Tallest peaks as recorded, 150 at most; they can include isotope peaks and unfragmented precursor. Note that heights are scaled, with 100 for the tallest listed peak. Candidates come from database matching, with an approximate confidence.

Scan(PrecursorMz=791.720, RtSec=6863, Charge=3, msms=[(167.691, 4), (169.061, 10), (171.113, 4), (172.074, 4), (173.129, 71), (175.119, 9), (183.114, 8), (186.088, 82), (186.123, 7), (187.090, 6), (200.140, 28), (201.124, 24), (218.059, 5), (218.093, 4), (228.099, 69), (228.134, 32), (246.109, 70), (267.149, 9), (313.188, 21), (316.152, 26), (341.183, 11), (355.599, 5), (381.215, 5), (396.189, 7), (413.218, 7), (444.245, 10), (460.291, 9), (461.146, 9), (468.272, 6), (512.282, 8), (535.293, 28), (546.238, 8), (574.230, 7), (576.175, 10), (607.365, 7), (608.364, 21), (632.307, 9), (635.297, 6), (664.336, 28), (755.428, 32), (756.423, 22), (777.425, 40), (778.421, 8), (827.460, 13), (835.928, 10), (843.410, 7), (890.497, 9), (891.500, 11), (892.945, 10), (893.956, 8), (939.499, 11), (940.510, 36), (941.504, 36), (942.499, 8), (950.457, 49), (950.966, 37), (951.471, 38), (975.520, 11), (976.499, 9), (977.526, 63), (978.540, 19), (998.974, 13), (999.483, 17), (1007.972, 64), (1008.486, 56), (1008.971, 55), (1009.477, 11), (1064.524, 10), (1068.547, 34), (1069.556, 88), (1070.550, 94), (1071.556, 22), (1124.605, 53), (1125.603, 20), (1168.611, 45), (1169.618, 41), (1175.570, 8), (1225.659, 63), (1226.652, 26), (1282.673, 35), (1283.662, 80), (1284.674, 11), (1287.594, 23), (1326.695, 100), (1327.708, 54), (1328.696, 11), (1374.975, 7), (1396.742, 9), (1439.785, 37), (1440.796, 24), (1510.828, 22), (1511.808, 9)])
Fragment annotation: y4 (535.293), y5 +E (664.336), y6 +L (777.425), y7 +I (890.497), y8 +S (977.526), y9 +F (1124.605), y10 +T (1225.659), y11 +T (1326.695), y12 +L (1439.785), y13 +A (1510.828), y14^2 +C[Carbamidomethyl] (835.928), y16^2 +GG (892.945), y17^2 +N[Deamidated] (950.457), y18^2 +D (1007.972), y19^2 +L (1064.524), b3 +SAS (246.109), y18-H2O^2 (998.974), b3-H2O (228.099), b4-H2O (341.183), int SL-CO (173.129), int SL-H2O (183.114), int SL (201.124), int GC[Carbamidomethyl] (218.059), int SLD (316.152), y17^2 isotope (950.966), y17^2 2nd isotope (951.471), y18-H2O^2 isotope (999.483), y9 isotope (1125.603), y10 isotope (1226.652), y11 isotope (1327.708), y12 isotope (1440.796)
First choice: SASLDN[Deamidated]GGC[Carbamidomethyl]ALTTFSILEEMKK [98%]
Modifications: deamidation on N6 and carbamidomethylation on C9 | Elemental formula: C100H165N25O37S2 | Theoretical neutral mass: 2372.1240 Da | Bonds covered: 15 of 21 | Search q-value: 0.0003 | Organism: Mus musculus | Observed mass: 2372.138 Da | Stretches of unproven order: S1-S3, E19-K22

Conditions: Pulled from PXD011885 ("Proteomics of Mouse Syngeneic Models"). The specimen is from Mus musculus. Ten commonly used mouse syngeneic tumor models were characterised by proteomics, alongside genomics and transcriptomics, to compare them with human tumors for immuno-oncology model selection. Cells grown in vitro and tumors grown in immunocompetent strain-matched mice were split into membrane-enriched and soluble fractions. These runs are membrane fractions, one per model. The sample: strain: RENCA; tumor type: renal cancer; extract: membrane-enriched fraction. Proteins were digested with trypsin. Spectra from Q Exactive, fragmentation method HCD.